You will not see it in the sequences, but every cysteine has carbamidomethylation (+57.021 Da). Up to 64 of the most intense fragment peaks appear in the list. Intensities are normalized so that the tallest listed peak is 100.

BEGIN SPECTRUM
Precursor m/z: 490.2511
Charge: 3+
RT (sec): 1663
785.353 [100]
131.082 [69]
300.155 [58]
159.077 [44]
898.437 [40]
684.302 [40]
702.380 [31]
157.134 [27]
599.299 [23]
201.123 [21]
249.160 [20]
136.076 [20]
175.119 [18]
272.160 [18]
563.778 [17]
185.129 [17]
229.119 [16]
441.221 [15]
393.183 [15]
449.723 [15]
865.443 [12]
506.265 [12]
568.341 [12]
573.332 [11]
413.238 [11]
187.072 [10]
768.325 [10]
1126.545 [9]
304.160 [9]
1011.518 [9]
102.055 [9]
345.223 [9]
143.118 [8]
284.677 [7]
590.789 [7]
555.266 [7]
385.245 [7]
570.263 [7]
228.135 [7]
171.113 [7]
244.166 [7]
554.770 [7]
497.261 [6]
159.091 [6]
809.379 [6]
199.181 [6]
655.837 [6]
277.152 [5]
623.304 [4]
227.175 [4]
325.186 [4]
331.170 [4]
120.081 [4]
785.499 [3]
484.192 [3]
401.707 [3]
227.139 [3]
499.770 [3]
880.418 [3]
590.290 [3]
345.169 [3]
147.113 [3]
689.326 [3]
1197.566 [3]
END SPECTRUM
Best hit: SAIADLLTNEHER
Confidence: almost certain, 99%
Modifications: none | Calculated monoisotopic mass: 1467.7318 Da | Error: -0.2 ppm | Order taken from the database: S1-A2
Matched peaks: 102.055 (immonium E); 131.082 (a2); 157.134 (int AI-CO); 159.077 (b2); 175.119 (y1); 185.129 (int AI); 187.072 (int AD); 199.181 (int LL-CO); 201.123 (int DL-CO); 227.175 (int LL); 229.119 (int DL); 244.166 (a3); 272.160 (b3); 300.155 (int IAD); 304.160 (y2); 325.186 (b4-H2O); 393.183 (y6(2+)); 413.238 (int IADL); 441.221 (y3); 449.723 (y7(2+)); 497.261 (y8-H2O(2+)); 506.265 (y8(2+)); 554.770 (y9-H2O(2+)); 555.266 (y9-NH3(2+)); 563.778 (y9(2+)); 570.263 (y4); 590.290 (y10-H2O(2+)); 590.789 (y10-NH3(2+)); 599.299 (y10(2+)); 655.837 (y11(2+)); 684.302 (y5); 768.325 (y6-NH3); 785.353 (y6); 880.418 (y7-H2O); 898.437 (y7); 1011.518 (y8); 1126.545 (y9)

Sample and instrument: Taxon: Homo sapiens. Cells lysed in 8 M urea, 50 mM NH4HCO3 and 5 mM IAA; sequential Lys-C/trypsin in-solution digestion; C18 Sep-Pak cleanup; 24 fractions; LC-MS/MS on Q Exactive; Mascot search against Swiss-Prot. Conditions of this sample: run type: fraction series; strain: Hep3B; material: cells; health: hepatocellular carcinoma; method: Q Exactive, data-dependent LC-MS/MS; fraction: fraction 3. Ion dissociation was performed by HCD.